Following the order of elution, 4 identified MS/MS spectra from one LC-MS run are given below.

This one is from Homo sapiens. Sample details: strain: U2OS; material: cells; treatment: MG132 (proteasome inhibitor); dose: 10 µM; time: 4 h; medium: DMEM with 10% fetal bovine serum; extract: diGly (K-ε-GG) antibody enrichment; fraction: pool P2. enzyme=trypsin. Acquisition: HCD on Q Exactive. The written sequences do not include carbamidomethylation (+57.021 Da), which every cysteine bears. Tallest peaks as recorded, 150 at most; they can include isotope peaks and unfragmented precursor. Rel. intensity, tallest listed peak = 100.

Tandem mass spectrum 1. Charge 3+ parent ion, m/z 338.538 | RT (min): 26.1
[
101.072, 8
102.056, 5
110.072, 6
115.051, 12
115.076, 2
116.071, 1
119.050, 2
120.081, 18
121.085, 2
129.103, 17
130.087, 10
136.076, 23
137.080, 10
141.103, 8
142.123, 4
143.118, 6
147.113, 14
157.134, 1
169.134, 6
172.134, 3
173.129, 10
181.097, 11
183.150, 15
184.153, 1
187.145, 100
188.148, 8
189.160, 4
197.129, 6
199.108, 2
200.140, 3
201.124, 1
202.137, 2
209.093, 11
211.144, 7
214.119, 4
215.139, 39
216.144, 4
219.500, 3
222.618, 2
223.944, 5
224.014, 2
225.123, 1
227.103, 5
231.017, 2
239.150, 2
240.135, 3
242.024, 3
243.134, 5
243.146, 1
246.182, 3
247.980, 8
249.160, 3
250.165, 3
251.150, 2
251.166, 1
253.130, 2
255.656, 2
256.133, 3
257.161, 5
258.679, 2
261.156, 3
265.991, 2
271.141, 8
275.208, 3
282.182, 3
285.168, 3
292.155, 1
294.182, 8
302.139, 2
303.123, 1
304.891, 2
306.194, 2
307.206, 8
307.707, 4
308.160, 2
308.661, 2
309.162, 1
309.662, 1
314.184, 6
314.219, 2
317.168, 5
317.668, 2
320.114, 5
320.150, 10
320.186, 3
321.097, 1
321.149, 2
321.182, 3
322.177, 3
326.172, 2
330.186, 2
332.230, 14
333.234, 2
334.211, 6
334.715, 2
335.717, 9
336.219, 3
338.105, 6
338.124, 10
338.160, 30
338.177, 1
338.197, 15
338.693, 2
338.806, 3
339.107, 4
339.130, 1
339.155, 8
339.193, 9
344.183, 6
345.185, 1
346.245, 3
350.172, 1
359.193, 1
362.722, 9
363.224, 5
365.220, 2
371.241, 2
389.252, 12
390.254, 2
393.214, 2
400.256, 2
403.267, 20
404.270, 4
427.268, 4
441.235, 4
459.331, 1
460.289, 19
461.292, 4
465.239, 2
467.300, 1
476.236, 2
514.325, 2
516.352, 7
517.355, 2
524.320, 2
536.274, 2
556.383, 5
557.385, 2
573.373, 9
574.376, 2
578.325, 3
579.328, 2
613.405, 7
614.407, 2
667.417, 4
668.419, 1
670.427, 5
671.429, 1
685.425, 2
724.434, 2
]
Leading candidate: TLEPLAK(gg)K
Confidence: 0.99
Mods: a diglycine remnant of ubiquitin on K7
Explained intensity: 35%
Measured neutral mass: 1012.592 Da
Assignments: 147.11: y1 +K, 389.25: y2 +K(gg), 460.29: y3 +A, 573.37: y4 +L, 670.43: y5 +P, 335.72: y5²⁺, 215.14: b2 +TL, 344.18: b3 +E, 441.24: b4 +P, 129.10: y1-H2O, 130.09: y1-NH3, 371.24: y2-H2O, 197.13: b2-H2O, 326.17: b3-H2O, 187.15: a2, 282.18: int(PLA), 427.27: int(LAK(gg)), 524.32: int(PLAK(gg)), 102.06: imm(E), 188.15: a2 iso1, 216.14: b2 iso1, 336.22: y5²⁺ iso1, 345.19: b3 iso1, 390.25: y2 iso1, 461.29: y3 iso1, 574.38: y4 iso1, 671.43: y5 iso1

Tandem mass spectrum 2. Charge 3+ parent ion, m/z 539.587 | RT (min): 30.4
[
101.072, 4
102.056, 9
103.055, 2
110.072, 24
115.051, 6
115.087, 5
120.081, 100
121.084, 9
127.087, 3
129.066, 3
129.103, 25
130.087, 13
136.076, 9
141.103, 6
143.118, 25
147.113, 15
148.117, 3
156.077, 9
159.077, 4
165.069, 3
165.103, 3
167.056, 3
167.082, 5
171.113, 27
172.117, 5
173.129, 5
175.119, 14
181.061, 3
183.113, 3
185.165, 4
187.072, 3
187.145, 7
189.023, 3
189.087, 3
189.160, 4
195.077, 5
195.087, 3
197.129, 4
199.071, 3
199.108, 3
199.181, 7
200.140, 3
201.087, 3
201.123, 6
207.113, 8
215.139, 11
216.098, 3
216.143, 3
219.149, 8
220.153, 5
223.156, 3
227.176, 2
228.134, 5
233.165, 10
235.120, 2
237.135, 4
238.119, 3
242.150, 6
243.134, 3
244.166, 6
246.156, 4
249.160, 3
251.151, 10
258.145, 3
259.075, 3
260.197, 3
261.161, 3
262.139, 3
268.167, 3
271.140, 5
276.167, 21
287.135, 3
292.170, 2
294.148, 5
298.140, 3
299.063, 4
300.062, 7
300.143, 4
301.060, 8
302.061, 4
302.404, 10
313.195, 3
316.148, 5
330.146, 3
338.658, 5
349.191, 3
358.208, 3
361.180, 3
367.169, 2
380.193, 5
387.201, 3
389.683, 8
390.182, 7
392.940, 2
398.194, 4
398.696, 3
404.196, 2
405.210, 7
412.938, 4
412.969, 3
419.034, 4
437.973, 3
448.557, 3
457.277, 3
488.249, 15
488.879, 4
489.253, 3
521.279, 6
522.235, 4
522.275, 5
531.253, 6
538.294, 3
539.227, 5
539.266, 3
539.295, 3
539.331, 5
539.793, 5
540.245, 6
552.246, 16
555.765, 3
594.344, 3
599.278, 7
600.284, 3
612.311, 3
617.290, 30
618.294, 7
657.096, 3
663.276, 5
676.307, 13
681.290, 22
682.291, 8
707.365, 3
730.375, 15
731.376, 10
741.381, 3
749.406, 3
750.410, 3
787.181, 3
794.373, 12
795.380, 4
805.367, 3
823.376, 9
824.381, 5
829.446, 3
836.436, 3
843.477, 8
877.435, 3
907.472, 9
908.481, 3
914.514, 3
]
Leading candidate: M(ox)K(gg)SQAFIEM(ox)ETR
Confidence: 0.99
Mods: oxidation on M1, a diglycine remnant of ubiquitin on K2 and oxidation on M9
Explained intensity: 36%
Measured neutral mass: 1615.739 Da
Assignments: 175.12: y1 +R, 276.17: y2 +T, 405.21: y3 +E, 552.25: y4 +M(ox), 681.29: y5 +E, 794.37: y6 +I, 676.31: b5, 338.66: b5²⁺, 823.38: b6 +F, 387.20: y3-H2O, 488.25: y4-CH4SO, 617.29: y5-CH4SO, 663.28: y5-H2O, 730.38: y6-CH4SO, 612.31: b5-CH4SO, 330.15: b5-NH3²⁺, 805.37: b6-H2O, 795.38: a6, 287.14: int(SQA), 101.07: imm(Q), 102.06: imm(E), 120.08: imm(F), 121.08: imm(F) iso1, 489.25: y4-CH4SO iso1, 618.29: y5-CH4SO iso1, 682.29: y5 iso1, 731.38: y6-CH4SO iso1, 824.38: b6 iso1

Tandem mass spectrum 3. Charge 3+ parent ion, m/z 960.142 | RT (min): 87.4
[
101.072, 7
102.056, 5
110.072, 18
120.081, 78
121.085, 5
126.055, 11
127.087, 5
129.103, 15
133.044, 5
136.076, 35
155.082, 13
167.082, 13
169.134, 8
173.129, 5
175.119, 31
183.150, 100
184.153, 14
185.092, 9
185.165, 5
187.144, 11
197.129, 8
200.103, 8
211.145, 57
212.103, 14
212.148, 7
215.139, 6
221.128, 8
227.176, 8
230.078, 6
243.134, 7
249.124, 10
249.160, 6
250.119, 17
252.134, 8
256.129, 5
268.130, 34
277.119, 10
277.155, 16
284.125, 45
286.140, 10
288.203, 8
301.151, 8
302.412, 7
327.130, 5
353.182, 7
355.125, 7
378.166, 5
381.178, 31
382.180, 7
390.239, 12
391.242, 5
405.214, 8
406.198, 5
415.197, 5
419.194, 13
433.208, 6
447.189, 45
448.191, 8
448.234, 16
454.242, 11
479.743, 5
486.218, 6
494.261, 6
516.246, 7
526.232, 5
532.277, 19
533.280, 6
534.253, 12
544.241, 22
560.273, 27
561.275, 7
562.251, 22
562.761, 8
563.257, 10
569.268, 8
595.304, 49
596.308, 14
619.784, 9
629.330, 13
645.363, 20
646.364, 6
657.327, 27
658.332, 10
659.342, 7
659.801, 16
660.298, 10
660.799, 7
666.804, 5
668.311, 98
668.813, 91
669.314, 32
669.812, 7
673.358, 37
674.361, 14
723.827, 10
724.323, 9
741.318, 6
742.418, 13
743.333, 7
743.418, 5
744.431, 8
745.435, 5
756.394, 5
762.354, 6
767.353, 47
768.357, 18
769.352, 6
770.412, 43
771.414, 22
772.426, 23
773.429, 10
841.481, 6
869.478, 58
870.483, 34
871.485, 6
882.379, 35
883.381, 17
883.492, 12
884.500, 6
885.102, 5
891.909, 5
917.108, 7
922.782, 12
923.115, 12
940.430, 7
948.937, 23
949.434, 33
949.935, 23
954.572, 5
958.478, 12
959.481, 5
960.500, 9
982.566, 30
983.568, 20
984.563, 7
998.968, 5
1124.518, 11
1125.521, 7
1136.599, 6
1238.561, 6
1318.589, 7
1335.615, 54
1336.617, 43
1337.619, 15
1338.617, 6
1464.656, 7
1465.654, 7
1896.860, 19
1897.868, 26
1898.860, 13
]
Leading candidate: LPPGEYILVPSTFEPNK(gg)DGDFCIR
Confidence: 0.99
Mods: a diglycine remnant of ubiquitin on K17
Explained intensity: 78%
Measured neutral mass: 2877.404 Da
Assignments: 175.12: y1 +R, 288.20: y2 +I, 448.23: y3 +C, 595.30: y4 +F, 767.35: y6 +GD, 882.38: y7 +D, 1124.52: y8 +K(gg), 562.76: y8²⁺, 1238.56: y9 +N, 619.78: y9²⁺, 1335.62: y10 +P, 668.31: y10²⁺, 1464.66: y11 +E, 1896.86: y15, 948.94: y15²⁺, 211.15: b2 +LP, 494.26: b5 +PGE, 657.33: b6 +Y, 770.41: b7 +I, 883.49: b8 +L, 982.57: b9 +V, 1318.59: y10-NH3, 659.80: y10-NH3²⁺, 723.83: y11-H2O²⁺, 183.15: a2, 629.33: a6, 742.42: a7, 954.57: a9, 127.09: int(PG-CO), 155.08: int(PG), 167.08: int(PS-H2O), 169.13: int(VP-CO), 185.09: int(PS), 197.13: int(VP), 212.10: int(PN), 221.13: int(TF-CO), 227.18: int(IL), 249.12: int(TF), 249.16: int(YI-CO), 252.13: int(PPG), 268.13: int(PST-H2O), 277.12: int(FE), 277.16: int(YI), 284.13: int(PGE), 286.14: int(PST), 378.17: int(TFE), 381.18: int(PPGE), 390.24: int(YIL), 406.20: int(EYI), 415.20: int(K(gg)DG), 433.21: int(PSTF), 447.19: int(PGEY), 454.24: int(PNK(gg)), 544.24: int(PPGEY), 560.27: int(PGEYI), 562.25: int(PSTFE), 569.27: int(PNK(gg)D), 673.36: int(PGEYIL), 741.32: int(PNK(gg)DGD), 102.06: imm(E), 120.08: imm(F), 133.04: imm(C(cam)), 136.08: imm(Y), 121.09: imm(F) iso1, 184.15: a2 iso1, 212.15: b2 iso1, 382.18: int(PPGE) iso1, 391.24: int(YIL) iso1, 448.19: int(PGEY) iso1, 561.28: int(PGEYI) iso1, 563.26: int(PSTFE) iso1, 596.31: y4 iso1, 658.33: b6 iso1, 660.30: y10-NH3²⁺ iso1, 660.80: y10-NH3²⁺ iso2, 668.81: y10²⁺ iso1, 669.31: y10²⁺ iso2, 669.81: y10²⁺ iso3, 674.36: int(PGEYIL) iso1, 724.32: y11-H2O²⁺ iso1, 743.42: a7 iso1, 768.36: y6 iso1, 771.41: b7 iso1, 883.38: y7 iso1, 884.50: b8 iso1, 949.43: y15²⁺ iso1, 949.94: y15²⁺ iso2, 983.57: b9 iso1, 984.56: b9 iso2, 1125.52: y8 iso1, 1336.62: y10 iso1, 1337.62: y10 iso2, 1338.62: y10 iso3, 1465.65: y11 iso1, 1897.87: y15 iso1, 1898.86: y15 iso2

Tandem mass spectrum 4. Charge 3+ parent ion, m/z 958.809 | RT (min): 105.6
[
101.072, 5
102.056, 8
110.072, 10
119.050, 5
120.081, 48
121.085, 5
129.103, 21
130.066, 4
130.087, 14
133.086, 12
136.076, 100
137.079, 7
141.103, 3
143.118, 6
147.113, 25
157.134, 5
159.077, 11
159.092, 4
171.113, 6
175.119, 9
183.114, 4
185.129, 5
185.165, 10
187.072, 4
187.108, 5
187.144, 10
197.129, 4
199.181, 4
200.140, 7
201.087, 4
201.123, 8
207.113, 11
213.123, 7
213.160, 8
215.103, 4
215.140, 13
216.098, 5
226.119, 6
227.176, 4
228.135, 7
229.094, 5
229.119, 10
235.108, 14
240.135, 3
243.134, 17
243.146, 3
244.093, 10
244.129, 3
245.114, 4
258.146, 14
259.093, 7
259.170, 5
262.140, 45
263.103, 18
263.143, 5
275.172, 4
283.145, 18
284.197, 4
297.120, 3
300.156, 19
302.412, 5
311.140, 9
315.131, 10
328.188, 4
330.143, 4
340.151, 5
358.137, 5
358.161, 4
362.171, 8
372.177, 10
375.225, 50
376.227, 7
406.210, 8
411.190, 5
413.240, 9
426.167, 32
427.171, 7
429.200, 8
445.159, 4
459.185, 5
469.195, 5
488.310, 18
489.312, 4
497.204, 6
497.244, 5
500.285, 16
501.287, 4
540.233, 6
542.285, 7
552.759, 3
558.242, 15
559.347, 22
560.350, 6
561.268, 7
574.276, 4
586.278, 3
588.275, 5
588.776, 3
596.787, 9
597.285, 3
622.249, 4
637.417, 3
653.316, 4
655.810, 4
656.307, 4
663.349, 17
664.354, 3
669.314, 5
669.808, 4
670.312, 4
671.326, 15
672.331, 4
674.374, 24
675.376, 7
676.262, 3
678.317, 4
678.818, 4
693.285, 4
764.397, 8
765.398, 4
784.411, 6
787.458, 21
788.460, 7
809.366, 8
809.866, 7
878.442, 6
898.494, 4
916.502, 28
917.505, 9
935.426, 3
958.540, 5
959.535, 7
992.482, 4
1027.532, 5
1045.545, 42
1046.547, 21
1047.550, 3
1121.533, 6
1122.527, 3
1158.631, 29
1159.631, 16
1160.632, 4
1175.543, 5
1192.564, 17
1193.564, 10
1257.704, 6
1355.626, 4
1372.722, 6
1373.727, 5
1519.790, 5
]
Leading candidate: TGVK(gg)YTNNEAYFDVIEEIDAIIDK
Confidence: 0.99
Mods: a diglycine remnant of ubiquitin on K4
Explained intensity: 82%
Measured neutral mass: 2873.405 Da
Assignments: 147.11: y1 +K, 262.14: y2 +D, 375.23: y3 +I, 488.31: y4 +I, 559.35: y5 +A, 674.37: y6 +D, 787.46: y7 +I, 916.50: y8 +E, 1045.55: y9 +E, 1158.63: y10 +I, 1257.70: y11 +V, 1372.72: y12 +D, 1519.79: y13 +F, 159.08: b2 +TG, 258.15: b3 +V, 500.29: b4 +K(gg), 663.35: b5 +Y, 764.40: b6 +T, 878.44: b7 +N, 992.48: b8 +N, 1121.53: b9 +E, 561.27: b9²⁺, 1192.56: b10 +A, 596.79: b10²⁺, 1355.63: b11 +Y, 678.32: b11²⁺, 809.37: b13²⁺ +FD, 129.10: y1-H2O, 130.09: y1-NH3, 244.13: y2-H2O, 245.11: y2-NH3, 898.49: y8-H2O, 1027.53: y9-H2O, 240.14: b3-H2O, 552.76: b9-NH3²⁺, 1175.54: b10-NH3, 588.28: b10-NH3²⁺, 669.31: b11-H2O²⁺, 157.13: int(AI-CO), 185.13: int(AI), 185.17: int(VI-CO), 187.07: int(DA), 187.11: int(DV-CO), 199.18: int(II-CO), 201.09: int(EA), 201.12: int(ID-CO), 207.11: int(AY-CO), 213.16: int(VI), 215.10: int(DV), 215.14: int(IE-CO), 216.10: int(TN), 227.18: int(II), 229.09: int(NN), 229.12: int(ID), 235.11: int(AY), 243.13: int(IE), 244.09: int(NE), 259.09: int(EE), 263.10: int(FD), 283.15: int(YF-CO), 297.12: int(NEA-H2O), 300.16: int(IDA), 311.14: int(YF), 315.13: int(NEA), 328.19: int(DVI), 330.14: int(TNN), 340.15: int(EID-H2O), 358.14: int(NNE), 358.16: int(EID), 362.17: int(FDV), 372.18: int(IEE), 406.21: int(K(gg)Y), 413.24: int(IDAI), 426.17: int(YFD), 429.20: int(EIDA), 459.19: int(TNNE), 497.20: int(AYFD), 102.06: imm(E), 120.08: imm(F), 136.08: imm(Y), 121.09: imm(F) iso1, 137.08: imm(Y) iso1, 263.14: y2 iso1, 376.23: y3 iso1, 427.17: int(YFD) iso1, 489.31: y4 iso1, 501.29: b4 iso1, 560.35: y5 iso1, 588.78: b10-NH3²⁺ iso1, 597.29: b10²⁺ iso1, 664.35: b5 iso1, 675.38: y6 iso1, 678.82: b11²⁺ iso1, 765.40: b6 iso1, 788.46: y7 iso1, 809.87: b13²⁺ iso1, 917.51: y8 iso1, 1046.55: y9 iso1, 1047.55: y9 iso2, 1122.53: b9 iso1, 1159.63: y10 iso1, 1160.63: y10 iso2, 1193.56: b10 iso1, 1373.73: y12 iso1